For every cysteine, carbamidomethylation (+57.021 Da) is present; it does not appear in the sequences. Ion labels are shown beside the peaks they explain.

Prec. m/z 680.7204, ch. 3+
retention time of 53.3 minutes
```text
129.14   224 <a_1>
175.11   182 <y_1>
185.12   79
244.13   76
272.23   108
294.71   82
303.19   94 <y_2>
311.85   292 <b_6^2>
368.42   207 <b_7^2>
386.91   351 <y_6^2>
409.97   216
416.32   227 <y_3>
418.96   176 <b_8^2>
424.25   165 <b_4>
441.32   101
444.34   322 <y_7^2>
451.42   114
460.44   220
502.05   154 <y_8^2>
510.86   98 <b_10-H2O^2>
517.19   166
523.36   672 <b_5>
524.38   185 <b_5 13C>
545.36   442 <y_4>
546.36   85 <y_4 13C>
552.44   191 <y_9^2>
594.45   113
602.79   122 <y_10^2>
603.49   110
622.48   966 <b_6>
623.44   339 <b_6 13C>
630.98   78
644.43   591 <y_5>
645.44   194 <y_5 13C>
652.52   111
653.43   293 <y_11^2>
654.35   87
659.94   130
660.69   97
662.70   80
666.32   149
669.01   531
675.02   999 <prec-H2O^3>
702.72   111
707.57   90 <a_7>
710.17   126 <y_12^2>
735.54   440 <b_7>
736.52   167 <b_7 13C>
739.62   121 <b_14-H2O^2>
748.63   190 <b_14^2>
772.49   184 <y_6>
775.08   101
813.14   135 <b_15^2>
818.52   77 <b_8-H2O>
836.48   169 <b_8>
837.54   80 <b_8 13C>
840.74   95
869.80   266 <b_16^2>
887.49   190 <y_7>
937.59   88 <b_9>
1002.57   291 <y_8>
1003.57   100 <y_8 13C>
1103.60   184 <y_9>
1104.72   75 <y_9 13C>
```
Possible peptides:
1. RAPVVVLTTTDDKVEIQR	99%
Modifications: none
Calculated monoisotopic mass: 2039.1375 Da
Cleavages seen: 14 of 17
Observed mass: 2039.139 Da

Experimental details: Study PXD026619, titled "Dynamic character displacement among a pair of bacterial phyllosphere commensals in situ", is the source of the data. Organisms in this study: Rhizobium sp. Leaf68 and Sphingomonas sp. Leaf257. The protein sample was treated with trypsin for digestion. MS/MS on Orbitrap Fusion, fragmentation by HCD. Fragment m/z values are accurate only to about 0.5.